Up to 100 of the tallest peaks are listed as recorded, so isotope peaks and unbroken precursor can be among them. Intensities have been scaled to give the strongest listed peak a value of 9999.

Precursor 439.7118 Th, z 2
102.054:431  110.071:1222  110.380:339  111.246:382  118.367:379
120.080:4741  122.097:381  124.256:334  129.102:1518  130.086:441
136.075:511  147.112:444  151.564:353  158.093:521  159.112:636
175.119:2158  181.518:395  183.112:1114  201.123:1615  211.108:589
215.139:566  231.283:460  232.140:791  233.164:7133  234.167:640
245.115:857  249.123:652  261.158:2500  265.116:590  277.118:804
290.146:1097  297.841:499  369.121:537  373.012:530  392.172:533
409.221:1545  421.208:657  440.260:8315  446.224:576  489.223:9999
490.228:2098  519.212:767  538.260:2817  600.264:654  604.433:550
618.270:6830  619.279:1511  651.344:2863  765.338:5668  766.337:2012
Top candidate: IFEPC[Carbamidomethyl]GR 0.99
PTMs: carbamidomethylation on C5 | Chemical formula: C38H59N11O11S | Theoretical neutral mass: 877.4116 Da | Precursor error: -2.9 ppm | Protein: Retinal-specific phospholipid-transporting ATPase ABCA4 (ABCA4, P78363) | Residues: 937-943 | Species: Homo sapiens
Matched peaks:
102.054 immonium E
120.080 immonium F
158.093 y1-NH3
175.119 y1
232.140 y2
233.164 a2
234.167 a2 13C
245.115 y4 2+
249.123 int(FE-CO)
261.158 b2
277.118 int(FE)
392.172 y3
489.223 y4
490.228 y4 13C
600.264 y5-H2O
618.270 y5
619.279 y5 13C
765.338 y6
766.337 y6 13C

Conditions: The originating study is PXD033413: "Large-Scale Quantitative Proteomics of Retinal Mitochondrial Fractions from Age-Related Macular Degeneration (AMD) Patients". Species sampled: Homo sapiens. The sample: material: retinal pigment epithelium, organelle-enriched fraction; clinical group: no AMD (Minnesota Grading System stage 1). The protease here was trypsin. Mass spectrometer: Orbitrap Fusion Lumos.